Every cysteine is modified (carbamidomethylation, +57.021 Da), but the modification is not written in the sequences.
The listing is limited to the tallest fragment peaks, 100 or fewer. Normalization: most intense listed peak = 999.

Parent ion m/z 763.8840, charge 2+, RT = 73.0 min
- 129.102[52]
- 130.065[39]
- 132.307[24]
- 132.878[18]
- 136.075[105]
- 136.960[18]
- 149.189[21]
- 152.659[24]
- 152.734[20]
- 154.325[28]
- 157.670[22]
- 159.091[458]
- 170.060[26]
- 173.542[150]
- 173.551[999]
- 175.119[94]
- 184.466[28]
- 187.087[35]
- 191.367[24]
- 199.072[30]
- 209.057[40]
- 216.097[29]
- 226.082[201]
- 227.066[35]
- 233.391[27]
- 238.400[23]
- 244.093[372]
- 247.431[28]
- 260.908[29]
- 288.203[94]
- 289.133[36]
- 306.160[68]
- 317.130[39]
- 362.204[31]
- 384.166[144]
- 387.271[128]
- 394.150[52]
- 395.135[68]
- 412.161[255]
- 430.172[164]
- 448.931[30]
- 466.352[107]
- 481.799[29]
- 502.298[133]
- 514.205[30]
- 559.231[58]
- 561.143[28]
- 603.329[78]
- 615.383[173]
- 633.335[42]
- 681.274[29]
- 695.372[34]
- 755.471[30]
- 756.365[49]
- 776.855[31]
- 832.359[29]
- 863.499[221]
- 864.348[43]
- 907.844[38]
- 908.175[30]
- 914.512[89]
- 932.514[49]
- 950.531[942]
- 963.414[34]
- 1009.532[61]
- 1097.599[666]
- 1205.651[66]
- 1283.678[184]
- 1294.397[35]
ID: ENWFSTFLDVLR - very high, 99%
Mass error: -2.0 ppm; Protein: Interferon-induced helicase C domain-containing protein 1 (Ifih1, Q8R5F7); Protein positions: 175-186; Taxon: Mus musculus; Neutral mass: 1525.753 Da; Order not shown by the fragments: E1-N2, T6-F7
Labelled peaks: y1 = 175.119, y2 = 288.203, y3 = 387.271, y4 = 502.298, y5 = 615.383, y7 = 863.499, y8 = 950.531, y9 = 1097.599, y10 = 1283.678, b2 = 244.093, b3 = 430.172, y8-H2O = 932.514, y10-H2O++ = 633.335, b2-H2O = 226.082, b2-NH3 = 227.066, b3-H2O = 412.161, b4-H2O = 559.231, a2 = 216.097, imm. W = 159.091

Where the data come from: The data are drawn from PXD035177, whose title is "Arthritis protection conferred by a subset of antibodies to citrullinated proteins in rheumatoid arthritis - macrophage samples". Source organism: Mus musculus. The sample: material: macrophage protein extract; treatment: LPS stimulation overnight; dose: 500 ng/ml LPS; extract: immunoprecipitation with biotinylated monoclonal antibody. Protein cleavage by trypsin. Precursors were fragmented using HCD; instrument: Orbitrap Fusion Lumos.